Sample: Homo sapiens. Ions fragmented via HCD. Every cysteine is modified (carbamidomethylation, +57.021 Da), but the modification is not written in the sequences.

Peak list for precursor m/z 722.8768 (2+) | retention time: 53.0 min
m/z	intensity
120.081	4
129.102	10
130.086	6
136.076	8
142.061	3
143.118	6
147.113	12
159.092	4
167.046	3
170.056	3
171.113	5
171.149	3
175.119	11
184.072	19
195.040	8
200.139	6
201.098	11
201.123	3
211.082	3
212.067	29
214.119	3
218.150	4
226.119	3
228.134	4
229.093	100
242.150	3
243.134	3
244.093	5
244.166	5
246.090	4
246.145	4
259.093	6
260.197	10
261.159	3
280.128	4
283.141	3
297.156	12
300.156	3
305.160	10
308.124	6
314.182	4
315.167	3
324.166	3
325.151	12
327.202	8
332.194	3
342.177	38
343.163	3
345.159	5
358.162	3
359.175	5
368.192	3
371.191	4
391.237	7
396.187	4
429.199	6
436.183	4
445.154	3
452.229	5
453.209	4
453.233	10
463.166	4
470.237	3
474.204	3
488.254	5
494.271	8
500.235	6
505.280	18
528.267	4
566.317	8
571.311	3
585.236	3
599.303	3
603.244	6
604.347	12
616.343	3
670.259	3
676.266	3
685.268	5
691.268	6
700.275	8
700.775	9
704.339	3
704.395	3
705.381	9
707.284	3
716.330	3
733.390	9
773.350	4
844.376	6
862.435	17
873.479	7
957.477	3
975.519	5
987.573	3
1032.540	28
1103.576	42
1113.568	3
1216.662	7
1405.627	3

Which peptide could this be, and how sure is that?
NNIAGIEEVNMIK, 0.99

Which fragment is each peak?
129.102 y1-18; 130.086 y1-17; 143.118 int GI-28; 147.113 y1; 171.113 int GI; 200.139 int NI-28; 201.098 a2; 211.082 b2-18; 212.067 b2-17; 214.119 int VN; 228.134 int NI; 229.093 b2; 242.150 int IAG; 243.134 int IE; 246.090 int NM; 259.093 int EE; 260.197 y2; 300.156 int GIE; 314.182 a3; 324.166 b3-18; 325.151 b3-17; 342.177 b3; 343.163 int EVN; 345.159 int VNM; 358.162 int EEV; 359.175 int NMI; 371.191 int AGIE; 391.237 y3; 396.187 b4-17; 429.199 int GIEE; 452.229 b5-18; 453.209 b5-17; 470.237 b5; 474.204 int EVNM; 505.280 y4; 604.347 y5; 733.390 y6; 862.435 y7; 975.519 y8; 1032.540 y9; 1103.576 y10; 1216.662 y11

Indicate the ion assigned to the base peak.
For m/z 229.093, the assignment is b2: the first 2 residues (NN), charge 1+.